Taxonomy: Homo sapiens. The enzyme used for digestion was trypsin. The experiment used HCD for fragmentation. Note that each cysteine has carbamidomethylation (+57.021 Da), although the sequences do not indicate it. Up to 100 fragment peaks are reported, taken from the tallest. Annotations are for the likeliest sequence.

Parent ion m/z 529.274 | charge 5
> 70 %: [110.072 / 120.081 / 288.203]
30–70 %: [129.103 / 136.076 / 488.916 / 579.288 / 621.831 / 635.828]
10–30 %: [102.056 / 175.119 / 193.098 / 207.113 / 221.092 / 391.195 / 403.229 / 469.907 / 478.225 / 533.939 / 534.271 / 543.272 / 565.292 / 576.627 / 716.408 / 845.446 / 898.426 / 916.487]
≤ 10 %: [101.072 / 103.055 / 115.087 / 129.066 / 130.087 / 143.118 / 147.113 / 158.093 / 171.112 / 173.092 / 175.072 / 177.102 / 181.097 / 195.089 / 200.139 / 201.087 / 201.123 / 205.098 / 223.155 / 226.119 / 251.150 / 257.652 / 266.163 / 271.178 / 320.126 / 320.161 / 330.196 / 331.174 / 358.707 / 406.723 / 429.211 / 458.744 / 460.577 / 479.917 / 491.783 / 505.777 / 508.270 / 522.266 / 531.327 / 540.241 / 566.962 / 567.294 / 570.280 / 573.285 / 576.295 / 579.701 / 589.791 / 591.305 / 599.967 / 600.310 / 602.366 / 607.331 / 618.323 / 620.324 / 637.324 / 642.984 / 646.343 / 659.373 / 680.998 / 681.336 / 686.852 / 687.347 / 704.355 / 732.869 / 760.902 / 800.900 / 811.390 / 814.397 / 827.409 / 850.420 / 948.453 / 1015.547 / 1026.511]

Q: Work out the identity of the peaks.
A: [(175.119, "y1"), (288.203, "y2"), (403.229, "y3"), (531.327, "y4"), (266.163, "y4^2"), (602.366, "y5"), (659.373, "y6"), (330.196, "y6^2"), (716.408, "y7"), (358.707, "y7^2"), (845.446, "y8"), (916.487, "y9"), (458.744, "y9^2"), (1015.547, "y10"), (618.323, "y12^2"), (686.852, "y13^2"), (533.939, "y15^3"), (175.072, "b2"), (331.174, "b3"), (406.723, "b7^2"), (522.266, "b10^2"), (579.288, "b11^2"), (635.828, "b12^2"), (704.355, "b13^2"), (469.907, "b13^3"), (732.869, "b14^2"), (488.916, "b14^3"), (814.397, "b15^2"), (543.272, "b15^3"), (576.295, "b16^3"), (599.967, "b17^3"), (642.984, "b18^3"), (680.998, "b20^3"), (158.093, "y1-17"), (271.178, "y2-17"), (257.652, "y4-17^2"), (1026.511, "b10-17"), (570.280, "b11-18^2"), (101.072, "int. GA-28"), (129.066, "int. GA"), (143.118, "int. VA-28"), (171.112, "int. VA"), (173.092, "int. AE-28"), (193.098, "int. GY-28"), (195.089, "int. HG"), (200.139, "int. AK"), (201.087, "int. AE"), (221.092, "int. GY"), (223.155, "int. LH-28"), (251.150, "int. LH"), (320.161, "int. GYV"), (102.056, "imm(E)"), (110.072, "imm(H)"), (136.076, "imm(Y)"), (534.271, "y15^3 13C"), (576.627, "b16^3 13C")]

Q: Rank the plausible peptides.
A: SSRPIRDSSGNLHGYVAEGGAKDIR
Estimated probability: 0.99
Other contenders: nothing close
Probable co-eluting peptide: FGDYNKEVHKSGYLSSER [z=4] - b2 205.098, b3 320.126, y3 391.195, y4 478.225, y7 811.390, y8 898.426